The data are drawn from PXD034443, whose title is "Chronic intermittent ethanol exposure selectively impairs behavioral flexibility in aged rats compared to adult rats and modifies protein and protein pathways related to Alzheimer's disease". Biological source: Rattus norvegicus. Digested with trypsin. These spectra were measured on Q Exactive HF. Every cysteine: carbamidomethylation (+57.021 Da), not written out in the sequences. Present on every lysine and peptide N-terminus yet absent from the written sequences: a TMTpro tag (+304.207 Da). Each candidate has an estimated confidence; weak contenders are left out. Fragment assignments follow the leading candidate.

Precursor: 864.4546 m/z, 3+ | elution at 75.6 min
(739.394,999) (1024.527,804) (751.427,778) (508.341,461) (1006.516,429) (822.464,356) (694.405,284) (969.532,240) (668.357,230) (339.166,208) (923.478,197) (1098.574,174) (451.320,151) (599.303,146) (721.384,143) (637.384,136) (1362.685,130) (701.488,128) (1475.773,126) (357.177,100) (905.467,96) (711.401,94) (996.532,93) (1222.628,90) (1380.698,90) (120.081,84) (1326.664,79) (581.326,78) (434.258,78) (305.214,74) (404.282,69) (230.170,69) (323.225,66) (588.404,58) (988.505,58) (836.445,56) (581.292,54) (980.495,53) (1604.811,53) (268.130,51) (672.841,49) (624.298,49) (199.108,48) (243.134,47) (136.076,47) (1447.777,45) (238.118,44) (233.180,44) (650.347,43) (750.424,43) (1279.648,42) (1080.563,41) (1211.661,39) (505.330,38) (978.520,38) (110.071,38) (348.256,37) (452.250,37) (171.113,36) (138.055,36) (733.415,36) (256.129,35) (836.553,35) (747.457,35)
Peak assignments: 451.320 y1+ +K | 508.341 y2+ +G | 637.384 y3+ +E | 694.405 y4+ +G | 751.427 y5+ +G | 822.464 y6+ +A | 969.532 y7+ +F | 1098.574 y8+ +E | 1211.661 y9+ +L | 434.258 b1+ +E | 581.326 b2+ +F | 668.357 b3+ +S | 739.394 b4+ +A | 836.445 b5+ +P | 923.478 b6+ +S | 1024.527 b7+ +T | 1222.628 b9+ +PT | 1279.648 b10+ +G | 1380.698 b11+ +T | 733.415 y5-H2O+ | 1080.563 y8-H2O+ | 650.347 b3-H2O+ | 721.384 b4-H2O+ | 905.467 b6-H2O+ | 1006.516 b7-H2O+ | 1362.685 b11-H2O+ | 1475.773 b12-H2O+ | 1604.811 b13-H2O+ | 711.401 a4+ | 996.532 a7+ | 171.113 int(TP-CO) | 199.108 int(TP) | 238.118 int(SAP-H2O) | 243.134 int(LE) | 256.129 int(SAP) | 357.177 int(APST) | 599.303 int(PTGTLE) | 120.081 imm(F) | 305.214 cleaved tag
Peptide: EFSAPSTPTGTLEFAGGEGK (99%)
Modifications: only the fixed ones; Chemical formula: C103[13C]14H181N23[15N]4O38; Calculated monoisotopic mass: 2590.3412 Da; Precursor mass error: +0.3 ppm; Backbone bonds with an ion: 18 of 19; Protein match: AHNAK nucleoprotein (Ahnak, A0ABK0LFP9); Organism: Rattus norvegicus; Precursor neutral mass: 2590.342 Da; Order not shown by the fragments: P8-T9